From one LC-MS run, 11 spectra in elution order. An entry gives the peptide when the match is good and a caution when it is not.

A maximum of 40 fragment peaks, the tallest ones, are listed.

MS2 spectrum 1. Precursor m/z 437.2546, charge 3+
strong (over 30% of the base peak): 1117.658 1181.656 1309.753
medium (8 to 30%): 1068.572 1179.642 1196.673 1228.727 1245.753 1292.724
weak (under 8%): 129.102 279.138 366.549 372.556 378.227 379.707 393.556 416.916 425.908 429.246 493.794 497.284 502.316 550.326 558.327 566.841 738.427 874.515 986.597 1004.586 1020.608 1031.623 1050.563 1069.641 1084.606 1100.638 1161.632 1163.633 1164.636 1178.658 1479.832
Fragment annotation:
279.14 → y2 +M[Oxidation]L
1084.61 → y8
1181.66 → y9 +P
1031.62 → b8
1178.66 → b9 +M[Oxidation]
1020.61 → y8-CH4SO
1117.66 → y9-CH4SO
1164.64 → y9-NH3
1161.63 → b9-NH3
1309.75 → p
497.28 → internal PKRD
Top candidate: KPKRDRHIM[Oxidation]L
Chance of being right: 90%
Theoretical neutral mass: 1308.7449 Da
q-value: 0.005
Species: Homo sapiens

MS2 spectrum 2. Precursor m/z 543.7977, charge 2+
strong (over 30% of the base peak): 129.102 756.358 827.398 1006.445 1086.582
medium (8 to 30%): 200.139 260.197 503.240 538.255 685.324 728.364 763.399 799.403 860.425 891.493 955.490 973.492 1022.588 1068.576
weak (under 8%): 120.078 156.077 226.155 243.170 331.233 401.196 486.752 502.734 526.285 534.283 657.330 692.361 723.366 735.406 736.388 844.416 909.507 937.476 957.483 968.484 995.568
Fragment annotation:
260.20 → y2 +KL
331.23 → y3 +A
401.20 → b3 +M[Oxidation]PR
538.26 → b4 +H
685.32 → b5 +F
756.36 → b6 +A
827.40 → b7 +A
955.49 → b8 +K
243.17 → y2-NH3
692.36 → b6-CH4SO
763.40 → b7-CH4SO
891.49 → b8-CH4SO
937.48 → b8-H2O
657.33 → a5
728.36 → a6
799.40 → a7
1086.58 → p
Top candidate: M[Oxidation]PRHFAAKL
Chance of being right: 99%
Theoretical neutral mass: 1085.5804 Da
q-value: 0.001
Species: Homo sapiens

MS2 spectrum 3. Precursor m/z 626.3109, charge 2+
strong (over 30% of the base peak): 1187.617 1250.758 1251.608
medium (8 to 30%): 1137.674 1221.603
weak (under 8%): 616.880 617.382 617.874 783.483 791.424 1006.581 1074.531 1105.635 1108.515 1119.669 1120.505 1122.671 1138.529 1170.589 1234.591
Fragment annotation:
791.42 → y6
1120.51 → b9
1251.61 → p
Top candidate: APYERRAM[Oxidation]EL
Chance of being right: 60%
Competing matches: anything else (40%)
Likely interfering peptide: KPIEPRRELL [z=2] - y6 783.48, b8 1006.58, b9 1119.67, y9 1122.67

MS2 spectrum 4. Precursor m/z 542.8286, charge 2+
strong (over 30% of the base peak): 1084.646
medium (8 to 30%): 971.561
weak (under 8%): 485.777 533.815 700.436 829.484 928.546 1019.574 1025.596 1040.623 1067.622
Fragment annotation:
700.44 → y6
829.48 → y7 +E
928.55 → y8 +V
533.82 → p-H2O 2+
1084.65 → p
Top candidate: RVELRPTTL
Chance of being right: 90%
Theoretical neutral mass: 1083.6400 Da
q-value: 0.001
Species: Homo sapiens

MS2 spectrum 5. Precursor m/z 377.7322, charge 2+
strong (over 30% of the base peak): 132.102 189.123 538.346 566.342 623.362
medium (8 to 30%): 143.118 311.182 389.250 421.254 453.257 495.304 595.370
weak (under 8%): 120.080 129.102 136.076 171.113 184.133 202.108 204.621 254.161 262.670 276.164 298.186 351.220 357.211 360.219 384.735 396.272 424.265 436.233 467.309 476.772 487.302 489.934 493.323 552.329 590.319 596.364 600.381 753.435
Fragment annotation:
132.10 → y1 +L
189.12 → y2 +G
600.38 → y6
311.18 → b3 +GPR
424.27 → b4 +L
495.30 → b5 +A
566.34 → b6 +A
623.36 → b7 +G
171.11 → y2-H2O
396.27 → a4
467.31 → a5
538.35 → a6
595.37 → a7
254.16 → internal PR
Top candidate: GPRLAAGL
Chance of being right: 95%
Theoretical neutral mass: 753.4497 Da
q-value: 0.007
Species: Homo sapiens

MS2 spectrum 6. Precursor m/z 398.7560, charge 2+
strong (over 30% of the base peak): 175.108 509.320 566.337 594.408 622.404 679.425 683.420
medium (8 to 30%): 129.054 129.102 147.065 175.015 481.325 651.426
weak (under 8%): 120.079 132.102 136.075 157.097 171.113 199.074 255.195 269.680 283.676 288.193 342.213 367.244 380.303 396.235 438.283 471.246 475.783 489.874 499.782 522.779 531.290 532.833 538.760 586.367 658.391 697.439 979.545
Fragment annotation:
175.11 → y2 +GV
288.19 → y3 +L
586.37 → y6 +RAA
683.42 → y7 +P
342.21 → y7 2+
367.24 → b3 +LPR
438.28 → b4 +A
509.32 → b5 +A
622.40 → b6 +L
679.43 → b7 +G
157.10 → y2-H2O
481.33 → a5
594.41 → a6
651.43 → a7
171.11 → internal LG
396.24 → internal PRAA
566.34 → internal PRAALG
Top candidate: LPRAALGV
Chance of being right: 99%
Theoretical neutral mass: 795.4967 Da
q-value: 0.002
Species: Homo sapiens

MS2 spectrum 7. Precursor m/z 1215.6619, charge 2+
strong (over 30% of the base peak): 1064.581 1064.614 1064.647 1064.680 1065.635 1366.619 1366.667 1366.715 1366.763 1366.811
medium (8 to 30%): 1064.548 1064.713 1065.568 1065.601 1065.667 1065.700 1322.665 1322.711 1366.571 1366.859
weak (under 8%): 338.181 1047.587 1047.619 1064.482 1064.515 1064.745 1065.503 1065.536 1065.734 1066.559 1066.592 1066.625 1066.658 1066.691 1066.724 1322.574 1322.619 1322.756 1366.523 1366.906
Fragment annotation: none
Top candidate: no reliable match

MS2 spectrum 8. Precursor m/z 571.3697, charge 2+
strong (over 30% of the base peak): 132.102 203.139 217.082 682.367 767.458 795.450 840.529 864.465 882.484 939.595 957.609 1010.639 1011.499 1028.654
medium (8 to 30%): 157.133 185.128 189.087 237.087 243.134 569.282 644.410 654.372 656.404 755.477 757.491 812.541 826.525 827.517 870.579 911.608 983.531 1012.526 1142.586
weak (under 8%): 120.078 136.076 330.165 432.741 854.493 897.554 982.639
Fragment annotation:
132.10 → y1 +L
203.14 → y2 +A
644.41 → y6
757.49 → y7 +I
870.58 → y8 +L
957.61 → y9 +S
1028.65 → y10 +A
185.13 → b2 +LA
840.53 → b8
939.60 → b9 +V
1010.64 → b10 +A
157.13 → a2
812.54 → a8
911.61 → a9
982.64 → a10
Top candidate: LASLIRSVVAL
Chance of being right: 99%
Theoretical neutral mass: 1140.7230 Da
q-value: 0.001
Species: Homo sapiens

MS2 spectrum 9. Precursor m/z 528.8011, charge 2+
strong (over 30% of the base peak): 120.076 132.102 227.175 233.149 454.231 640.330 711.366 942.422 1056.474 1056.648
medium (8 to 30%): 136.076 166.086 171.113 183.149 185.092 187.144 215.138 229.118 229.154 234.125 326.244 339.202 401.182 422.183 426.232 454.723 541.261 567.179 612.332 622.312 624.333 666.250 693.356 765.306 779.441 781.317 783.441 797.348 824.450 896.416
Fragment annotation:
132.10 → y1 +L
233.15 → y2 +T
185.09 → b2 +SP
426.23 → b4 +IQ
541.26 → b5 +D
640.33 → b6 +V
711.37 → b7 +A
824.45 → b8 +I
215.14 → y2-H2O
693.36 → b7-H2O
612.33 → a6
339.20 → internal PIQ
454.23 → internal PIQD
624.33 → internal PIQDVA
Top candidate: SPIQDVAITL
Chance of being right: 99%
Theoretical neutral mass: 1055.5863 Da
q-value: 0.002
Species: Homo sapiens

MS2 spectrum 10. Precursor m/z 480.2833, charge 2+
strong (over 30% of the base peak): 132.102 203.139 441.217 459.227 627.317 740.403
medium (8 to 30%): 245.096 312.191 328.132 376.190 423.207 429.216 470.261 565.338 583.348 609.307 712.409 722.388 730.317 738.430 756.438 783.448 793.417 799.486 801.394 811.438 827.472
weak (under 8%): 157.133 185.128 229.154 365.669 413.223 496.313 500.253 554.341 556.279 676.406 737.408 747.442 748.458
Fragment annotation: none
Top candidate: unknown

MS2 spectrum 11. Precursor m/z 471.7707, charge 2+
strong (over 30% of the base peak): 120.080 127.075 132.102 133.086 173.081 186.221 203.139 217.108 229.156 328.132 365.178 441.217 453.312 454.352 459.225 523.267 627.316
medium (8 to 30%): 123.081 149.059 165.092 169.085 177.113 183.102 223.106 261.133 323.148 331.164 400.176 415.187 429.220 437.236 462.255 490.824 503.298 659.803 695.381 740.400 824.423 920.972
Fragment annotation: none
Top candidate: unassigned

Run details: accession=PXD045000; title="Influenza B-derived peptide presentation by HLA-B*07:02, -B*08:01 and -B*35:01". This one is from Homo sapiens. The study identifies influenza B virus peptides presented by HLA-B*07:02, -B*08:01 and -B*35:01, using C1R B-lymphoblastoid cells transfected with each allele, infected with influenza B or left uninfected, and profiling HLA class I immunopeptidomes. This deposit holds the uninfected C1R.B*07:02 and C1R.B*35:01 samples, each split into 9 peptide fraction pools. Experimental condition: strain: C1R.B*07:02; material: B-lymphoblastoid cells; genotype: transfected with HLA-B*07:02; treatment: uninfected; extract: HLA class I peptides immunopurified with W6/32 antibody; fraction: pool 5. Was there a digestion step? No, the peptides were measured without protease treatment. The measurements were made on Q Exactive.